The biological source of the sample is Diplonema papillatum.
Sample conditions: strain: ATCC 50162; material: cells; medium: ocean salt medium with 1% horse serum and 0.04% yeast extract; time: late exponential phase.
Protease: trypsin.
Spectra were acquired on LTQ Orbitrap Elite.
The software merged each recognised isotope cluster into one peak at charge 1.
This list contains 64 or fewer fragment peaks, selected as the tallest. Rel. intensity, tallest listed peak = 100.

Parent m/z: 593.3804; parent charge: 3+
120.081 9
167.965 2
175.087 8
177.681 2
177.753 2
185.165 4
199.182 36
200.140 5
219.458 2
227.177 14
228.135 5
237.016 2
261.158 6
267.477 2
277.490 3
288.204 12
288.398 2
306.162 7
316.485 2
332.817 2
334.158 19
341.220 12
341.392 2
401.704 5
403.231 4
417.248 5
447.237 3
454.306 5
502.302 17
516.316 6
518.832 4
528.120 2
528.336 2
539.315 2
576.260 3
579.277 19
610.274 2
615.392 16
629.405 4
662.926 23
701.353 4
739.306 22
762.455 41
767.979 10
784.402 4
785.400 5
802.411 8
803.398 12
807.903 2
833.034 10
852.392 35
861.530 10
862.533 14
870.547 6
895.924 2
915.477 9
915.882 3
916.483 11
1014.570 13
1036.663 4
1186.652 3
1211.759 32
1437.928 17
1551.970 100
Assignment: LINLLGVK(cam)QLIVGVNK [good]
Modified residues: carbamidomethylation on K8
Monoisotopic mass: 1777.1189 Da
Error: +0.2 ppm
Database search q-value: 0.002
Neutral mass: 1777.119 Da
Order not shown by the fragments: G6-V7, G13-V14, N15-K16
Peaks accounted for: 261.158 -> y(2), 417.248 -> y(4), 516.316 -> y(5), 629.405 -> y(6), 870.547 -> y(8), 528.336 -> y(9)^2, 1211.759 -> y(11), 662.926 -> y(12)^2, 1437.928 -> y(13), 1551.970 -> y(14), 833.034 -> y(15)^2, 227.177 -> b(2), 341.220 -> b(3), 454.306 -> b(4), 1036.663 -> b(9), 518.832 -> b(9)^2, 767.979 -> y(14)-NH3^2, 199.182 -> a(2), 200.140 -> internal-IN-CO, 228.135 -> internal-IN